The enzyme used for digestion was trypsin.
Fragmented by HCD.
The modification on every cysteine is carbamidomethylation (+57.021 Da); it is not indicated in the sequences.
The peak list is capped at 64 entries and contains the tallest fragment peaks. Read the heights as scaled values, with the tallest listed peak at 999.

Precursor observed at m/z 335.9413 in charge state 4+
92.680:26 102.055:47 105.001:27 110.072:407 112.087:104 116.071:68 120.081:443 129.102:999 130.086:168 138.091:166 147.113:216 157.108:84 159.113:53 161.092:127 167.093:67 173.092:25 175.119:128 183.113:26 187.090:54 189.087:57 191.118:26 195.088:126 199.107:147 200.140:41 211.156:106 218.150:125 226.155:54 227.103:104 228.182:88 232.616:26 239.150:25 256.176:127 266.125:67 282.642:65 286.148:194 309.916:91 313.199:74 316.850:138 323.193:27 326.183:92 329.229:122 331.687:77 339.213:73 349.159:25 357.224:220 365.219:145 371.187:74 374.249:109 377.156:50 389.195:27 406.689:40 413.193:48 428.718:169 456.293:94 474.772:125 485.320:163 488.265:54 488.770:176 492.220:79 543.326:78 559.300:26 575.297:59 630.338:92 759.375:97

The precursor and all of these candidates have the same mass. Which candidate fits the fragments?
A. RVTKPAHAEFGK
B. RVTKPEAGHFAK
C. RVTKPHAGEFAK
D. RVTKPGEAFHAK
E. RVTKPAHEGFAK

The answer is RVTKPEAGHFAK, option B.

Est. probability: 0.99
What each peak is: 129.102: y1-H2O | 120.081: b2-NH3 2+ | 110.072: immonium H | 357.224: b3 | 147.113: y1 | 286.148: y8 3+ | 488.770: b9 2+ | 428.718: y8 2+ | 130.086: y1-NH3 | 485.320: b4 | 199.107: int(PE-CO) | 365.219: y3 | 256.176: b2 | 195.088: int(GH) | 218.150: y2 | 329.229: a3 | 112.087: immonium R-NH3 | 227.103: int(PE) | 759.375: y7 | 630.338: y6 | 326.183: b9 3+ | 228.182: a2 | 492.220: int(PEAGH) | 331.687: p-NH3 4+ | 371.187: y7-H2O 2+ | 339.213: b3-H2O | 167.093: int(GH-CO) | 266.125: int(AGH) | 226.155: int(KP) | 413.193: int(AGHF) | 102.055: immonium E | 200.140: y2-H2O | 559.300: y5 | 183.113: y3 2+ | 239.150: b2-NH3